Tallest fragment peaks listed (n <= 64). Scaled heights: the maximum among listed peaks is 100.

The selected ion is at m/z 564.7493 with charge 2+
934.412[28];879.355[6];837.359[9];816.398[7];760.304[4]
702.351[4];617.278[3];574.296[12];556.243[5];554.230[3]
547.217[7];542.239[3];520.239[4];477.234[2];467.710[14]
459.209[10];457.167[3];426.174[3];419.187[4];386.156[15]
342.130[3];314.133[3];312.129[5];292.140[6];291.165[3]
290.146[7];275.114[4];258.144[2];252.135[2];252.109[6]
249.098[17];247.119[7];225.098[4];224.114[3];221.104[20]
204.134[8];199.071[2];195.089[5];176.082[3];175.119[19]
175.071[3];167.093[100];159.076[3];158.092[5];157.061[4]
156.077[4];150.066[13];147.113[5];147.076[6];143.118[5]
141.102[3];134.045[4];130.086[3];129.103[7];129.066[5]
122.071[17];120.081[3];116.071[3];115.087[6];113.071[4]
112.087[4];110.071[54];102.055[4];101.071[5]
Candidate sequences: {"(cam)-HPGSHHEDR": "55%", "H(cam)PGSHHEDR": "35%"}
Protein: Filaggrin (FLG, P20930)
Precursor neutral mass: 1127.484 Da
Labelled peaks for the first candidate: 102.055 = immonium E, 110.071 = immonium H, 112.087 = immonium R-NH3, 158.092 = y(1)-NH3, 167.093 = a(1), 175.119 = y(1), 195.089 = b(1), 225.098 = int SH, 290.146 = y(2), 292.140 = b(2), 419.187 = y(3), 467.710 = y(8) 2+, 556.243 = y(4), 837.359 = y(7), 934.412 = y(8)

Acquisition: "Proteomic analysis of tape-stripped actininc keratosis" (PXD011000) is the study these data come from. The biological source of the sample is Homo sapiens. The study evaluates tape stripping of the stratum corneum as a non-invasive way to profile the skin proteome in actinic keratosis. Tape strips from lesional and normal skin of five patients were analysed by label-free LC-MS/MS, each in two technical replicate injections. The sample: material: skin stratum corneum (tape strip); clinical group: actinic keratosis lesion. The sample was digested using trypsin. Fragmentation by HCD; spectra measured on Q Exactive.